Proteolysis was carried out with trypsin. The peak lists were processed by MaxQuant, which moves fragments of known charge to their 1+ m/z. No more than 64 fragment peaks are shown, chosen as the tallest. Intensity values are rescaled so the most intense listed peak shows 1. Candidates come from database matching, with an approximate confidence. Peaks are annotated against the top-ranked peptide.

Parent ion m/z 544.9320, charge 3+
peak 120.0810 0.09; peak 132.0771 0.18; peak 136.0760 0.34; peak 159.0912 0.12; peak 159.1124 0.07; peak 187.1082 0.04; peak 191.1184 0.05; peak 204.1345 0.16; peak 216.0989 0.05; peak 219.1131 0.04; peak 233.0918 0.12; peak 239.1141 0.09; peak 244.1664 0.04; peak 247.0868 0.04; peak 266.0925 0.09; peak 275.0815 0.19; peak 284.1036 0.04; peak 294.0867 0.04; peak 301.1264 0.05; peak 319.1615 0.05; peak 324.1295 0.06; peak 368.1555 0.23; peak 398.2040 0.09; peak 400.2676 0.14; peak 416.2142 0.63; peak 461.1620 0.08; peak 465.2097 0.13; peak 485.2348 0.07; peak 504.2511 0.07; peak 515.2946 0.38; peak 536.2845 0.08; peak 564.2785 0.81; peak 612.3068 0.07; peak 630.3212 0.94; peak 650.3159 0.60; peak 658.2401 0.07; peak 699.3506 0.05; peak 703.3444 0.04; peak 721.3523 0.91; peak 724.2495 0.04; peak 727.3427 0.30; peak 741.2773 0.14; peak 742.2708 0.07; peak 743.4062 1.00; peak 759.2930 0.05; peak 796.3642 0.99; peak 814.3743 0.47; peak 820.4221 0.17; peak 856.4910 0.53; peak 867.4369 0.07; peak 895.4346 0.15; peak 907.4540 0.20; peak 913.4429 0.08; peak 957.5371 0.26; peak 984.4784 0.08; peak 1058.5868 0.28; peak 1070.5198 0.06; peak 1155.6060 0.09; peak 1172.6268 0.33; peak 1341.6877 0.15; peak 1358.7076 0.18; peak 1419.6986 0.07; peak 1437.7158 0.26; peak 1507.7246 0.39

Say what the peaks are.
ion	m/z
y2	244.1664
y3	400.2676
y4	515.2946
y5	630.3212
y6	743.4062
y7	856.4910
y8	957.5371
y9	1058.5868
y10	1172.6268
y11	1358.7076
b2	275.0815
b3	461.1620
y5-18	612.3068
y10-17	1155.6060
y11-17	1341.6877
b5-18	658.2401
b6-18	759.2930
a2	247.0868
immonium W	159.0912

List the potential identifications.
NC[Carbamidomethyl]WNTTLIDDRPK
Match probability: 99%

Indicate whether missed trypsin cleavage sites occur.
No site was missed.

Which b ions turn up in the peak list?
b2 and b3.

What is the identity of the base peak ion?
The annotation at m/z 743.4062 is y6, which stands for the last 6 residues (IDDRPK), charge 1+.